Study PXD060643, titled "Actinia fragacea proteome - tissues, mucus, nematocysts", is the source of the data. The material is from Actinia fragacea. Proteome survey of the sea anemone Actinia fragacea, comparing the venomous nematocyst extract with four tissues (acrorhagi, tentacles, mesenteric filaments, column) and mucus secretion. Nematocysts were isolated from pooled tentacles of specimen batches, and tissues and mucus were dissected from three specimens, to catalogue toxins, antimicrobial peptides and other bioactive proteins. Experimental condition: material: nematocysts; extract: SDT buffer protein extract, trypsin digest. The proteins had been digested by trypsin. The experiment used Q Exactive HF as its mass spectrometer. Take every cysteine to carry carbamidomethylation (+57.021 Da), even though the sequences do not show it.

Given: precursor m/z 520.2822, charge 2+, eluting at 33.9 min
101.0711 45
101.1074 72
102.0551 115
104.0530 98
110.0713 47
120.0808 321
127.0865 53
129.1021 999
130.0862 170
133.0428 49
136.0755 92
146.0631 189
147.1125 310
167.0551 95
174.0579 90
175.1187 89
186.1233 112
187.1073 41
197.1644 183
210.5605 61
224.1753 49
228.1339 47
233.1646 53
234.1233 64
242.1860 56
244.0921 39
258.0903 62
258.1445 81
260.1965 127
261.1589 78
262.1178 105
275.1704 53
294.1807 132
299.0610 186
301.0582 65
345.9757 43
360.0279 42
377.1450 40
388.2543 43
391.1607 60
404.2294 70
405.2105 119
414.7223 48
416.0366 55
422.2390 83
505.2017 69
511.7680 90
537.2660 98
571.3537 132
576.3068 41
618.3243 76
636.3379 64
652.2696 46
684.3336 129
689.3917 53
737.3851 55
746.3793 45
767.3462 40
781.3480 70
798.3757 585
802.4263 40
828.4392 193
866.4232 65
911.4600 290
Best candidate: KINFDQFK
Assignment confidence: high, 99%
Other possibilities: n/a
Modified residues: none | Molecular formula: C49H74N12O13 | Calculated mass: 1038.5498 Da | Intensity explained: 55% | Bond coverage: 7 of 7 | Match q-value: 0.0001 | Protein: Tubulin polymerization-promoting protein family member 2-like (LOC116298759, A0A6P8I5G1) | Position in protein: 66-73 | Measured neutral mass: 1038.550 Da | Residues the ladder does not order: none
Peak labels:
m/z 147.11: y1
m/z 294.18: y2
m/z 422.24: y3
m/z 537.27: y4
m/z 684.33: y5
m/z 798.38: y6
m/z 911.46: y7
m/z 242.19: b2
m/z 618.32: b5
m/z 746.38: b6
m/z 129.10: y1-H2O
m/z 130.09: y1-NH3
m/z 404.23: y3-H2O
m/z 405.21: y3-NH3
m/z 781.35: y6-NH3
m/z 224.18: b2-H2O
m/z 101.11: a1
m/z 511.77: parent-NH3^2
m/z 377.15: NFD internal
m/z 391.16: FDQ internal
m/z 505.20: NFDQ internal
m/z 101.07: immonium Q
m/z 120.08: immonium F